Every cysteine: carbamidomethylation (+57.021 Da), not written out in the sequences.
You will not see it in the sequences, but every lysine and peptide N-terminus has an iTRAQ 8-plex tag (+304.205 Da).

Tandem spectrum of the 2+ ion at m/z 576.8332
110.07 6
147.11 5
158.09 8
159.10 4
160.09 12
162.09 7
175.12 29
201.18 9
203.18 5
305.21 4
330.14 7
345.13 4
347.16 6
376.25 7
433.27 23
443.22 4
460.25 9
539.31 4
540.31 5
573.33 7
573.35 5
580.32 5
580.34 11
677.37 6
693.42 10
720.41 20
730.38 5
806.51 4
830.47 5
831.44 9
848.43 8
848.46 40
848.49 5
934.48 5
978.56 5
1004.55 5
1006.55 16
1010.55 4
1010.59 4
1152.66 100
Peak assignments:
175.12,y1
347.16,y3
460.25,y4
573.33,y5
720.41,y6
433.27,b1
580.34,b2
693.42,b3
806.51,b4
978.56,b6
158.09,y1-NH3
330.14,y3-NH3
443.22,y4-NH3
1152.66,parent
Leading candidate: QFLLGDR
Est. probability: 0.98
Competing matches: none
PTMs: only the fixed ones
Theoretical neutral mass: 1151.6606 Da
Backbone bonds with an ion: 5 of 6
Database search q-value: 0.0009
Measured neutral mass: 1151.652 Da

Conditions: The biological material was derived from Mus musculus. Sample details: material: cultured fibroblast cells; time: 24 h treatment; medium: DMEM with 10% fetal bovine serum; mixed in run: normal NIH-3T3 and Ras-transformed NIH-3T3 cells treated with vehicle (DMSO), geldanamycin, PU-H71 or pochoxime A. Cleavage enzyme: trypsin. The instrument used was TripleTOF 5600.